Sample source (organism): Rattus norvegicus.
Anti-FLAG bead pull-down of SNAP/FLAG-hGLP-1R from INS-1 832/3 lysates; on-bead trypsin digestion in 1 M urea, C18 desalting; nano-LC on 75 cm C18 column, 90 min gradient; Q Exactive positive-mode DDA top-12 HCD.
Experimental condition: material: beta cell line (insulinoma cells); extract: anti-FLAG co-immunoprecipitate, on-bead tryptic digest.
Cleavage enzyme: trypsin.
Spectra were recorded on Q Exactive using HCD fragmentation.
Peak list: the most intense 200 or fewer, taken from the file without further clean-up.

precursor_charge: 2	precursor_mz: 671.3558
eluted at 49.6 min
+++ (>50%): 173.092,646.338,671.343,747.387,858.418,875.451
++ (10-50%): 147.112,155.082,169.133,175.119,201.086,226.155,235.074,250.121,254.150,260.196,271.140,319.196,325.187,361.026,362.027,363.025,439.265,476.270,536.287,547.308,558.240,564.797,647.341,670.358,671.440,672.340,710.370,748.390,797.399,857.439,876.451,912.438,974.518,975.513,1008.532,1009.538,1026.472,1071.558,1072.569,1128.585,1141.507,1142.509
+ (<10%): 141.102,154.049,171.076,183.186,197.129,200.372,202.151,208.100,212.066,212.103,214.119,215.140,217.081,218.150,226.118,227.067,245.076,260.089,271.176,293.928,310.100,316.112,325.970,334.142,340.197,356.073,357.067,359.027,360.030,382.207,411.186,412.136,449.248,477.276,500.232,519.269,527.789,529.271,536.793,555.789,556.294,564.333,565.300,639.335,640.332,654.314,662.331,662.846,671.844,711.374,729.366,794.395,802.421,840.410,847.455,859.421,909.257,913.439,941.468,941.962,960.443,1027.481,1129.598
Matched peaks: y1+ 147.112, y2+ 218.150, y3+ 319.196, y6+ 646.338, y7+ 747.387, y8+ 875.451, y9+ 974.518, y10+ 1071.558, y10++ 536.287, y11+ 1128.585, y11++ 564.797, b3+ 214.119, b4+ 271.140, y8-H2O+ 857.439, y8-NH3+ 858.418, y11-H2O++ 555.789, b6-H2O+ 449.248, parent-NH3++ 662.846, int. GP 155.082, int. PV-CO 169.133, int. TA 173.092, int. PV 197.129, int. VGP 254.150, int. PVQ 325.187, int. GPVQ 382.207, int. PTETA 500.232, y10++ isotope 536.793, y11++ isotope 565.300, y6+ isotope 647.341, y7+ isotope 748.390, y8-NH3+ isotope 859.421, y8+ isotope 876.451, y9+ isotope 975.513, y10+ isotope 1072.569, y11+ isotope 1129.598
First choice: GGVGPVQTPTETAK
Confidence: near certain, 99%
Other candidates: none close
Modified residues: none
Molecular formula: C57H96N16O21
Theoretical neutral mass: 1340.6936 Da
Error: +2.6 ppm
Bond coverage: 9 of 13
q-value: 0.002
Stretches of unproven order: G1-V3, P9-E11